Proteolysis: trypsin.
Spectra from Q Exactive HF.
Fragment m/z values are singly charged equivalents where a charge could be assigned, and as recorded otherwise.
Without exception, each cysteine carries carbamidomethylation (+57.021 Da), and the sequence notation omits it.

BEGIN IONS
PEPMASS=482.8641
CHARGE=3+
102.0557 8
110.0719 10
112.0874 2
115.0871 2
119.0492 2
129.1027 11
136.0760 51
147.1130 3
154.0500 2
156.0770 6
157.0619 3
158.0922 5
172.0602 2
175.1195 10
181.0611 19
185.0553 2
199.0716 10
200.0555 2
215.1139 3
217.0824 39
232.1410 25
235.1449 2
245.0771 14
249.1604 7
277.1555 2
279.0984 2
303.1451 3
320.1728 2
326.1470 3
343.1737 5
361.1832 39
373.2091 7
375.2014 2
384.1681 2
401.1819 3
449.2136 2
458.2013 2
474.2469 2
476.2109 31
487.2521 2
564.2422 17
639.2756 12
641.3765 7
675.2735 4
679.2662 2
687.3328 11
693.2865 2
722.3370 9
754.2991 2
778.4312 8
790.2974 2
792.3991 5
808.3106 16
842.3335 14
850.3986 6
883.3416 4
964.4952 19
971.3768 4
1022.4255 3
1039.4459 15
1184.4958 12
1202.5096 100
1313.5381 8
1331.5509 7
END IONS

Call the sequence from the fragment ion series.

The precursor appears at m/z 482.8641 with charge 3+; its neutral mass is 1445.570 Da.

Here is the y series, read from the C-terminus and starting from water plus a proton (19.018):
y1 175.1195: +156.1017 = R
y2 232.1410: +57.0215 = G
y3 361.1832: +129.0422 = E
y4 476.2109: +115.0277 = D
y5 639.2756: +163.0647 = Y
y6 754.2991: +115.0235 = D
y7 883.3416: +129.0425 = E
y8 1039.4459: +156.1043 = R
y9 1202.5096: +163.0637 = Y
y10 1331.5509: +129.0413 = E
Difference between MH+ and the last y ion: 115.03 = D

b ladder, starting at 1.007 for a proton, read from the N-terminus:
b2 245.0771: +244.0698 = a gap (could be D + E, or M(+15.99) + P, in either order)
b4 564.2422: +319.1651 = a gap (could be R + Y, in either order)
b5 693.2865: +129.0443 = E
b6 808.3106: +115.0241 = D
b7 971.3768: +163.0662 = Y

Peptide: DEYREDYDEGR | calculated mass: 1445.570 Da.

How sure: 99%
Ions assigned:
| m/z | ion |
|---|---|
| 1202.5096 | y9 |
| 136.0760 | immonium Y |
| 361.1832 | y3 |
| 217.0824 | a2 |
| 476.2109 | y4 |
| 232.1410 | y2 |
| 564.2422 | b4 |
| 808.3106 | b6 |
| 1039.4459 | y8 |
| 245.0771 | b2 |
| 639.2756 | y5 |
| 1184.4958 | y9-H2O |
| 175.1195 | y1 |
| 1313.5381 | y10-H2O |
| 102.0557 | immonium E |
| 1331.5509 | y10 |
| 343.1737 | y3-H2O |
| 158.0922 | y1-NH3 |
| 675.2735 | b5-H2O |
| 971.3768 | b7 |
| 883.3416 | y7 |
| 1022.4255 | y8-NH3 |
| 215.1139 | y2-NH3 |
| 401.1819 | int. RED |
| 754.2991 | y6 |
| 693.2865 | b5 |
| 279.0984 | int. DY |
| 790.2974 | b6-H2O |
| 458.2013 | y4-H2O |
| 449.2136 | int. EYR |
| 320.1728 | int. YR |
| 112.0874 | immonium R-NH3 |